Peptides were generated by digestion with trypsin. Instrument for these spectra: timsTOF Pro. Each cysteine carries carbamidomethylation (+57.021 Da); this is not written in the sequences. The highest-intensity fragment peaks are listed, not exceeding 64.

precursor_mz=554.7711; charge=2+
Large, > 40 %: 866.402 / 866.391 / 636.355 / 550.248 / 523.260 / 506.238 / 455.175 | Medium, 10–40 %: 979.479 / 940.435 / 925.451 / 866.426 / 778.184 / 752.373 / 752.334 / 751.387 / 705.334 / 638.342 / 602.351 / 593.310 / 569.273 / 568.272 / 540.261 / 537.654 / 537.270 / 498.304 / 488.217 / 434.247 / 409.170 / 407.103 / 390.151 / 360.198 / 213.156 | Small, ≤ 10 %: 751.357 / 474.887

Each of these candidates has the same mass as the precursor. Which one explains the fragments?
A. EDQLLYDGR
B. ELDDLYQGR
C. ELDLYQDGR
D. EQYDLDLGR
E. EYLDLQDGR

B, namely ELDDLYQGR. The b and y ions that match come to 1 for A, 6 for B, 3 for C, 1 for D and 1 for E.

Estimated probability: 90%
Assignments: 360.198: y3; 455.175: b4-H2O; 506.238: y4-NH3; 523.260: y4; 568.272: b5-H2O; 636.355: y5; 751.387: y6; 866.402: y7; 979.479: y8